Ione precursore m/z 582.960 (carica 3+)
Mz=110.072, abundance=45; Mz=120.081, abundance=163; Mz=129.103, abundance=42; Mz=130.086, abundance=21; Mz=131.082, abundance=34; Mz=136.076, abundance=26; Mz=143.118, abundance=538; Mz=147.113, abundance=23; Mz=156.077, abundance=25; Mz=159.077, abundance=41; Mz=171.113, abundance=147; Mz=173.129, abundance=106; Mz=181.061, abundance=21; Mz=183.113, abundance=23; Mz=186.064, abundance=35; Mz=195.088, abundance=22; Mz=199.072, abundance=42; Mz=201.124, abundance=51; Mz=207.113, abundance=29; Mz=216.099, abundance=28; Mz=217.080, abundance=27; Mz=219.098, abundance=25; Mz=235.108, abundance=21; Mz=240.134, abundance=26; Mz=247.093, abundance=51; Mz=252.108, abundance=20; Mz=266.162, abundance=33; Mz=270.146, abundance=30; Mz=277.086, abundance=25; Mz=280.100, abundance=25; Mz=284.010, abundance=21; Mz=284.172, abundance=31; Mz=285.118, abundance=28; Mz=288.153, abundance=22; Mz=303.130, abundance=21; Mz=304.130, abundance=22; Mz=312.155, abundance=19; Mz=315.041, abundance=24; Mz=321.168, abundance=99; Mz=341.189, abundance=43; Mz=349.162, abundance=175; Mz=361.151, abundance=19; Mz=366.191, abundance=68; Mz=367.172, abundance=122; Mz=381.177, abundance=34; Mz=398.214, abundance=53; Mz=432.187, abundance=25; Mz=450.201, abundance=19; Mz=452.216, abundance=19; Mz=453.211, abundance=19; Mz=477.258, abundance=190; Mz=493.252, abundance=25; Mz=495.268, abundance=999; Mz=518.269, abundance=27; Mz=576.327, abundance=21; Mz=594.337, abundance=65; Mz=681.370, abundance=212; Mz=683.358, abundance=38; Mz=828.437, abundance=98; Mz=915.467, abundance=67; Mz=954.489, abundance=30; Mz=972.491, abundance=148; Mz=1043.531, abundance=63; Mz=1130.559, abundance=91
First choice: (+43.01)-LMESISAGSFSVPGGHK
Probability correct: 0.90
Modified residues: carbamylation on the N-terminus
Elemental formula: C75H119N21O25S
Calculated monoisotopic mass: 1745.8407 Da
Matched intensity: 61%
Cleavages seen: 11 of 16
From protein: Guanylate-binding protein 6 (GBP6, Q6ZN66)
Species: Homo sapiens
Peak identities: y1 = 147.113, y2 = 284.172, y4 = 398.214, y5 = 495.268, y6 = 594.337, y7 = 681.370, y8 = 828.437, y9 = 915.467, y10 = 972.491, y11 = 1043.531, y12 = 1130.559, y1-NH3 = 130.086, y2-H2O = 266.162, y10-H2O = 954.489, a1 = 129.103, internal-SA-CO = 131.082, internal-SA = 159.077, internal-SI-CO = 173.129, internal-SI-H2O = 183.113, internal-GH = 195.088, internal-ES-H2O = 199.072, internal-SI = 201.124, internal-SF-CO = 207.113, internal-SAG = 216.099, internal-ES = 217.080, internal-SF = 235.108, internal-GGH = 252.108, internal-SIS-H2O = 270.146, internal-SIS = 288.153, internal-SAGS = 303.130, internal-PGGH = 349.162, Imm-H = 110.072, Imm-F = 120.081

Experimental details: The sample was sourced from Homo sapiens. The experiment used HCD for fragmentation.